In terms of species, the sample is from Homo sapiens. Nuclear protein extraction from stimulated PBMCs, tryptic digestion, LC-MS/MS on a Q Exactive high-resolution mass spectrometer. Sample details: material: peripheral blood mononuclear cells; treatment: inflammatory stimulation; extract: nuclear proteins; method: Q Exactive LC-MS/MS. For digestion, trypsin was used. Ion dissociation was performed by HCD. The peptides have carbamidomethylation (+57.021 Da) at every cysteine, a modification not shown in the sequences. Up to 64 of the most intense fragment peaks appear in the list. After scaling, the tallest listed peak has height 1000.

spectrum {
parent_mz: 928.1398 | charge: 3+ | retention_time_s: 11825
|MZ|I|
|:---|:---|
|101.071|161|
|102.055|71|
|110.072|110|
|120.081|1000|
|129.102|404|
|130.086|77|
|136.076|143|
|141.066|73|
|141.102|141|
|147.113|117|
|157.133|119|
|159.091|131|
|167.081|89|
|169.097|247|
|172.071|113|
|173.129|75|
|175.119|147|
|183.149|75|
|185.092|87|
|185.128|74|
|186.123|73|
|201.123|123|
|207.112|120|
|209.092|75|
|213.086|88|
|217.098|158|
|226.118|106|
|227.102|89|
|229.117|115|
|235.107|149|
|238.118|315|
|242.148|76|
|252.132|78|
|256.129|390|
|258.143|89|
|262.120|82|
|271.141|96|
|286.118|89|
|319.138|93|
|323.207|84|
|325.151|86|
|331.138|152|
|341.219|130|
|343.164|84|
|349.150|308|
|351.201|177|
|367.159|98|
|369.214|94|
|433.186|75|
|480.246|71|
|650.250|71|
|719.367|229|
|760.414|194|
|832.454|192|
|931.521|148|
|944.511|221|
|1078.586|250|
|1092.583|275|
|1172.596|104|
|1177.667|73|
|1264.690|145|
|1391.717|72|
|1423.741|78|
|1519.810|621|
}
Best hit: GGFSFGNVEPASLPSASVFVLGRTEEK (fairly high)
Modifications: none; Theoretical neutral mass: 2781.3974 Da; Cleavages seen: 11 of 26; Species: Homo sapiens; Measured neutral mass: 2781.398 Da; Order not shown by the fragments: G1-F3, F5-E9, P10-L13, P14-A16, G22-E26
Assigned peaks: imm. F (120.081), y14 (1519.810), y1-H2O (129.102), int PAS (256.129), int PAS-H2O (238.118), b4 (349.150), y9 (1078.586), int PA (169.097), y6 (719.367), y18++ (944.511), y14++ (760.414), y7 (832.454), int FS-H2O (217.098), b4-H2O (331.138), int FS (235.107), y8 (931.521), y11 (1264.690), int PA-CO (141.102), int SL (201.123), int FS-CO (207.112), y1 (147.113), int VE (229.117), int GN (172.071), int GNV (271.141), int PASL (369.214), int FGN (319.138), int EP (227.102), int PS-H2O (167.081), y2-H2O (258.143), int PS (185.092), b3 (262.120), y1-NH3 (130.086), int EP-H2O (209.092), int SL-CO (173.129), y10 (1177.667), b7-NH3 (650.250), imm. E (102.055)